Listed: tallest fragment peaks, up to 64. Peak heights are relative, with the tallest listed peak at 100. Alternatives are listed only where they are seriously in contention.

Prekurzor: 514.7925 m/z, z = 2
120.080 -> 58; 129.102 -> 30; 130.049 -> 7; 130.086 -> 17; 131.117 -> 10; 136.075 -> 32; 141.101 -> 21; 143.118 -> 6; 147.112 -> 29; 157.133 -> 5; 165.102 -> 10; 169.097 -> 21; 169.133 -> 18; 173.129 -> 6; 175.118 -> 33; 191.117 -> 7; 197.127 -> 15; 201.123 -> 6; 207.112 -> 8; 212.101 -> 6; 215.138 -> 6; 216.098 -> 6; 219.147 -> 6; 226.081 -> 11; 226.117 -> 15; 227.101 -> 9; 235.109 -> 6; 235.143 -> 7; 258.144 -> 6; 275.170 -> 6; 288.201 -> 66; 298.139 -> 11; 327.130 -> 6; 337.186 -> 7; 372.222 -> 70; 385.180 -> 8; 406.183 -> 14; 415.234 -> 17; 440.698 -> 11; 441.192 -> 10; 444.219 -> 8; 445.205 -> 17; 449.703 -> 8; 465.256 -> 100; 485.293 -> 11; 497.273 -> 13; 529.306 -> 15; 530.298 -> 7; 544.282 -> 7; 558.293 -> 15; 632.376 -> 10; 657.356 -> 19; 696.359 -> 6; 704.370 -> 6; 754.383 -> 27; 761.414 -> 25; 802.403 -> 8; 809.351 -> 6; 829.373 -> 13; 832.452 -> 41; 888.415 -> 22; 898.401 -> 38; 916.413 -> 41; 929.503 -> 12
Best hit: VPAEFIPQK (confidence 99%)
Calculated monoisotopic mass: 1027.5702 Da
Matched intensity: 45%
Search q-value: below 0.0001
From protein: Mannosyl-oligosaccharide glucosidase (mogs-1, Q19426)
Residues the ladder does not order: F5-I6
Peak assignments: 120.080 = imm F, 129.102 = y(1)-H2O, 130.086 = y(1)-NH3, 147.112 = y(1), 169.133 = a(2), 197.127 = b(2), 258.144 = y(2)-NH3, 275.170 = y(2), 298.139 = int(PAE), 372.222 = y(3), 445.205 = int(PAEF), 465.256 = y(8)(2+), 558.293 = int(PAEFI), 632.376 = y(5), 657.356 = b(6), 761.414 = y(6), 832.452 = y(7), 929.503 = y(8)

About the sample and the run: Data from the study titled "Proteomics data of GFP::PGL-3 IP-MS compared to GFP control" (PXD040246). The sample originates from Caenorhabditis elegans. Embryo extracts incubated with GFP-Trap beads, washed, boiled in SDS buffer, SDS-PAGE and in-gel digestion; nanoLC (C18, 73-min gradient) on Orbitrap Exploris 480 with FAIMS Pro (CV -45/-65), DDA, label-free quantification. Digestion of the proteins employed trypsin. Setup: Orbitrap Exploris 480, HCD.